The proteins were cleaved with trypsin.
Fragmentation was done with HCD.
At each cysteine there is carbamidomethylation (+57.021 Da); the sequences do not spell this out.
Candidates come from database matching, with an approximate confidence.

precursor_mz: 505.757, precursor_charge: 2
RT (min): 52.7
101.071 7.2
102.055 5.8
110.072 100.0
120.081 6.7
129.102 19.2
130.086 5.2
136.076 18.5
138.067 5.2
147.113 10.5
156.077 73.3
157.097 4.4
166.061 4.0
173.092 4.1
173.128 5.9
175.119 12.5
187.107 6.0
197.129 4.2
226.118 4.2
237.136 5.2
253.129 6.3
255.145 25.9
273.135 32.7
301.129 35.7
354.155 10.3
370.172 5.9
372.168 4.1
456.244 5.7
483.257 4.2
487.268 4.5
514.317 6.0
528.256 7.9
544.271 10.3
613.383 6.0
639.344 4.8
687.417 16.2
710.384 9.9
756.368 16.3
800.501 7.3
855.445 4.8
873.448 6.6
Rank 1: HYAGVLDVH, almost certain, 99%
Chemical formula: C46H67N13O13
Theoretical neutral mass: 1009.4981 Da
Matched intensity: 73%
Observed mass: 1009.499 Da
Peptide ends: one end was not made by the enzyme
Residues the ladder does not order: G4-V5
Annotated peaks:
101.071 7.2 = n/a
102.055 5.8 = n/a
110.072 100.0 = immonium H
120.081 6.7 = n/a
129.102 19.2 = internal GV-CO
130.086 5.2 = n/a
136.076 18.5 = immonium Y
138.067 5.2 = y1-H2O
147.113 10.5 = n/a
156.077 73.3 = y1
157.097 4.4 = internal GV
166.061 4.0 = n/a
173.092 4.1 = n/a
173.128 5.9 = n/a
175.119 12.5 = n/a
187.107 6.0 = n/a
197.129 4.2 = n/a
226.118 4.2 = n/a
237.136 5.2 = y2-H2O
253.129 6.3 = n/a
255.145 25.9 = y2
273.135 32.7 = a2
301.129 35.7 = b2
354.155 10.3 = b3-H2O
370.172 5.9 = y3
372.168 4.1 = b3
456.244 5.7 = n/a
483.257 4.2 = y4
487.268 4.5 = n/a
514.317 6.0 = n/a
528.256 7.9 = b5
544.271 10.3 = n/a
613.383 6.0 = n/a
639.344 4.8 = y6
687.417 16.2 = n/a
710.384 9.9 = y7
756.368 16.3 = b7
800.501 7.3 = n/a
855.445 4.8 = n/a
873.448 6.6 = y8